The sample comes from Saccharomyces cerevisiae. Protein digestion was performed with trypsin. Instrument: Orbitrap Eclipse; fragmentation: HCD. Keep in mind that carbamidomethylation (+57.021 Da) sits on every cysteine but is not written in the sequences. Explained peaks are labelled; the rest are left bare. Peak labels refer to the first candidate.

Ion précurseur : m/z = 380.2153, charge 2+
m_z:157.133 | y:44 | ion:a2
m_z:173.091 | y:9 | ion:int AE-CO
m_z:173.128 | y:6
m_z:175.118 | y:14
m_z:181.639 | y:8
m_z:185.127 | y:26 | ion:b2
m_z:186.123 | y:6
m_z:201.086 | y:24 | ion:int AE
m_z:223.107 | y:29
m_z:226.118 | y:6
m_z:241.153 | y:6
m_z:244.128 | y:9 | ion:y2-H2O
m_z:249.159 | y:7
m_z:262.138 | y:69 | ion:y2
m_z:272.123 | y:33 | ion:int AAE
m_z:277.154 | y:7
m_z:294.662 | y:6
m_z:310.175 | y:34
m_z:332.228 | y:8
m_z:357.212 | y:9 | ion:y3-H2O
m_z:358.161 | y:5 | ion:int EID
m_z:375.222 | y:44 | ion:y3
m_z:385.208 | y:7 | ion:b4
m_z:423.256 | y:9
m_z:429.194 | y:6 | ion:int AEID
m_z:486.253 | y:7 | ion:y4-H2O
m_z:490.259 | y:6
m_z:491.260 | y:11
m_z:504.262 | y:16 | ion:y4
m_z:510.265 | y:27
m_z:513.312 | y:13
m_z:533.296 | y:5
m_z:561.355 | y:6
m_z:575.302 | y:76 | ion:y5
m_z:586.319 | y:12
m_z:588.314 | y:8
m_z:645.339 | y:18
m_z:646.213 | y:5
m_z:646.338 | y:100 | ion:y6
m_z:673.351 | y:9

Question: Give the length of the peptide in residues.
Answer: It contains 7 residues.

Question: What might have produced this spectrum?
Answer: LAAEIDK - 99%

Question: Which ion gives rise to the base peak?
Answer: The signal at m/z 646.338 corresponds to y6, namely the last 6 residues (AAEIDK), charge 1+.